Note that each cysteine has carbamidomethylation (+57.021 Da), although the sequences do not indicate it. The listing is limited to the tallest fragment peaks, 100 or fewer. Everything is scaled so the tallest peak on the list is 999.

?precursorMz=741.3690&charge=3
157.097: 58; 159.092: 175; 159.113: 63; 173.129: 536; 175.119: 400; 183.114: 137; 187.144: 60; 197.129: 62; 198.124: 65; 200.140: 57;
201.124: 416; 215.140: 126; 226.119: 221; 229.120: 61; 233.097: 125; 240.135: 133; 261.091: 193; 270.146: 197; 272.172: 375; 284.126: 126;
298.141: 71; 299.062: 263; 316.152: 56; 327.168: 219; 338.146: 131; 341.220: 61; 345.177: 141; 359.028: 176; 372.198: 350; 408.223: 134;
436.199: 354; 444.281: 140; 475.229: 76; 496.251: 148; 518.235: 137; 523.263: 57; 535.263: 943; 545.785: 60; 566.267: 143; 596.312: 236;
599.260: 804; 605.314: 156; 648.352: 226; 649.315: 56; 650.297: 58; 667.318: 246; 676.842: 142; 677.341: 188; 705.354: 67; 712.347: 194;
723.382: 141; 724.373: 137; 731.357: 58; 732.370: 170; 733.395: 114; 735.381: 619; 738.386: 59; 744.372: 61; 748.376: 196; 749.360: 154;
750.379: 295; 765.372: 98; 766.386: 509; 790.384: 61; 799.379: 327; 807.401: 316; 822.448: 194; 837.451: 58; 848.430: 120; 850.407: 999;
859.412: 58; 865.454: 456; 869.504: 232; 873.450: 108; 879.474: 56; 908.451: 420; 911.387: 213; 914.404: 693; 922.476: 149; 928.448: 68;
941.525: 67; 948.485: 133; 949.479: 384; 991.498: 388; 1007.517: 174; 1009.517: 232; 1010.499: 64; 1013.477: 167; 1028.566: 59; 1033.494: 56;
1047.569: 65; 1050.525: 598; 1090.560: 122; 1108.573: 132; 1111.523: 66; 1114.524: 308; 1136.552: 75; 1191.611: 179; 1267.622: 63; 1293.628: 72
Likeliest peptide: AEHGK[+43.0058]TVVGSVTVDSIYGGM[+15.9949]R
Est. probability: 90%
Modifications: carbamylation on K5 and oxidation on M20 | Calculated mass: 2221.0797 Da | Error: +2.4 ppm | Matched intensity: 57% | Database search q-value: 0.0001 | Observed mass: 2221.085 Da | Order not shown by the fragments: A1-H3, G4-K5, G18-M20
What each peak is: 175.119 -> y1 | 298.141 -> internal TVD-H2O | 316.152 -> internal TVD | 338.146 -> b3 | 345.177 -> internal GSVT | 372.198 -> y4-CH4SO | 436.199 -> y4 | 496.251 -> b10-H2O++ | 535.263 -> y5-CH4SO | 545.785 -> b11-H2O++ | 566.267 -> b5 | 596.312 -> b12-H2O++ | 599.260 -> y5 | 605.314 -> b12++ | 648.352 -> y6-CH4SO | 650.297 -> b6-NH3 | 667.318 -> b6 | 712.347 -> y6 | 735.381 -> y7-CH4SO | 738.386 -> a7 | 748.376 -> b7-H2O | 749.360 -> b7-NH3 | 766.386 -> b7 | 799.379 -> y7 | 848.430 -> b8-NH3 | 850.407 -> y8-CH4SO | 865.454 -> b8 | 914.404 -> y8 | 922.476 -> b9 | 949.479 -> y9-CH4SO | 991.498 -> b10-H2O | 1009.517 -> b10 | 1013.477 -> y9 | 1050.525 -> y10-CH4SO | 1090.560 -> b11-H2O | 1108.573 -> b11 | 1114.524 -> y10 | 1191.611 -> b12-H2O

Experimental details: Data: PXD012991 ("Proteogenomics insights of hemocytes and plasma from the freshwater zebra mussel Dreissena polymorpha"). Origin (species): Dreissena polymorpha. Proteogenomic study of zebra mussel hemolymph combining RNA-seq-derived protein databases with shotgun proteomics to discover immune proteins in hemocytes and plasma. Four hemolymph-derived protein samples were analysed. The digesting enzyme was trypsin. Measurements were performed with Q Exactive as the instrument.